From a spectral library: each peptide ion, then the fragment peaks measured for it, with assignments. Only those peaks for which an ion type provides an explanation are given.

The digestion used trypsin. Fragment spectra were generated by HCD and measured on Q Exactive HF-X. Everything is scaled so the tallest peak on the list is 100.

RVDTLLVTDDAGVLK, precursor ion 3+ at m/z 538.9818
120.082 7 b2-NH3++
129.104 12 y1-H2O
130.088 8 y1-NH3
147.115 14 y1
260.200 14 y2
332.113 4 TDD internal
343.164 5 DAGV internal
349.717 3 b6++
359.123 4 DDAG internal
359.270 4 y3
371.206 11 b3
409.722 5 y8++
416.293 9 y4
449.774 4 b8++
472.259 26 b4
487.332 16 y5
506.793 3 y10-H2O++
557.351 9 a5
567.331 5 b5-H2O
585.343 83 b5
602.361 18 y6
670.435 17 a6
698.428 100 b6
717.388 30 y7
769.501 6 a7
797.497 18 b7
818.436 60 y8
899.488 4 y9-H2O
917.507 21 y9
Certainty: high

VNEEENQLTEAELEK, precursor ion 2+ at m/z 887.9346
102.057 10 E immonium
129.104 12 y1-H2O
130.088 9 y1-NH3
147.115 32 y1
186.127 11 a2
197.095 20 b2-NH3
214.122 80 b2
216.100 8 NE-CO internal
226.085 9 NE-H2O internal
241.085 11 EE-H2O internal
243.111 5 NQ internal
244.096 35 NE internal
258.148 16 y2-H2O
259.096 18 EE internal
276.159 25 y2
315.169 4 a3
326.139 16 b3-NH3
343.165 51 b3
355.128 7 NEE-H2O internal
370.128 4 EEE-H2O internal
373.140 25 NEE internal
388.138 8 EEE internal
389.244 36 y3
444.213 5 a4
454.198 4 b4-H2O
455.184 12 b4-NH3
472.210 22 b4
500.276 6 y4-H2O
502.185 18 NEEE internal
518.289 31 y4
573.258 4 a5
584.231 6 b5-NH3
589.327 42 y5
601.253 12 b5
698.275 8 b6-NH3
700.356 6 y6-H2O
715.300 9 b6
718.371 40 y6
801.405 5 y7-H2O
819.421 100 y7
826.331 12 b7-NH3
829.386 4 y14-H2O++
843.359 13 b7
878.924 6 p-H2O++
879.422 9 p-NH3++
914.497 8 y8-H2O
932.505 76 y8
939.412 7 b8-NH3
1043.545 11 y9-NH3
1060.567 27 y9
1157.579 9 y10-NH3
1174.610 61 y10
1286.629 10 y11-NH3
1303.656 46 y11
1432.699 32 y12
1561.744 18 y13
Certainty: high